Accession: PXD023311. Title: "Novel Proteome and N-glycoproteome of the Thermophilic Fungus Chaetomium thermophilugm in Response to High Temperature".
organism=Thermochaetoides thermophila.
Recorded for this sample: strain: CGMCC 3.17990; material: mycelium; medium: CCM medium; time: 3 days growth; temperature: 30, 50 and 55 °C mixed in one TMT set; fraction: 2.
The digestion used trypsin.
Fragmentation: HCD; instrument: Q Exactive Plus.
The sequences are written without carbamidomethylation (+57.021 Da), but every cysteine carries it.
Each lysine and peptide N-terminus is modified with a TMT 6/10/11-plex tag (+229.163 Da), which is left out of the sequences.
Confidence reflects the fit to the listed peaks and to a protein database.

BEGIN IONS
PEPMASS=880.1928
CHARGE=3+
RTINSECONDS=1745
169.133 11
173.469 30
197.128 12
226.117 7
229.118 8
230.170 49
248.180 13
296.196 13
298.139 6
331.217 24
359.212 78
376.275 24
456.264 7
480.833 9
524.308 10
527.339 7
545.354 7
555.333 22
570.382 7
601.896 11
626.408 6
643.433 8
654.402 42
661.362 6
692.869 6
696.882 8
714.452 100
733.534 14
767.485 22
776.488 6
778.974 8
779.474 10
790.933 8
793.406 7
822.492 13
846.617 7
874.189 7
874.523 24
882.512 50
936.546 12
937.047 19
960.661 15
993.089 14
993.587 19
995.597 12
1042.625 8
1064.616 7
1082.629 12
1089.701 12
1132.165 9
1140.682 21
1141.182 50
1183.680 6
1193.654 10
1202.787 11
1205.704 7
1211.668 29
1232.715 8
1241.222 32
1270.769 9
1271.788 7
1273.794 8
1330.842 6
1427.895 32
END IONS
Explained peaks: {"y1": 376.275, "y2": 733.534, "y3": 846.617, "y4": 960.661, "y4^2": 480.833, "y5": 1089.701, "y5^2": 545.354, "y6": 1202.787, "y6^2": 601.896, "y8": 1330.842, "y9": 1427.895, "y9^2": 714.452, "y10^2": 778.974, "y11^2": 822.492, "y13^2": 936.546, "y14^2": 993.089, "y15^2": 1042.625, "y17^2": 1140.682, "b1": 359.212, "b2": 456.264, "b3": 555.333, "b4": 654.402, "b5": 767.485, "b6": 882.512, "b7": 995.597, "b8": 1082.629, "b9": 1211.668, "b8-H2O": 1064.616, "b9-H2O": 1193.654, "a1": 331.217, "a3": 527.339, "a4": 626.408, "a9": 1183.680, "precursor-H2O^3": 874.189, "precursor-NH3^3": 874.523, "PV-CO internal": 169.133, "PV internal": 197.128, "PGA internal": 226.117, "ID internal": 229.118, "PVV internal": 296.196, "PVVID internal": 524.308, "intact tag": 230.170, "y10^2+i": 779.474, "y13^2+i": 937.047, "y14^2+i": 993.587, "y17^2+i": 1141.182}
Matches:
1) EPVVIDLSEPGALENLKK (near certain, 99%)
PTMs: only the fixed ones
Precursor error: +0.2 ppm
Backbone bonds with an ion: 16 of 17
Precursor neutral mass: 2637.557 Da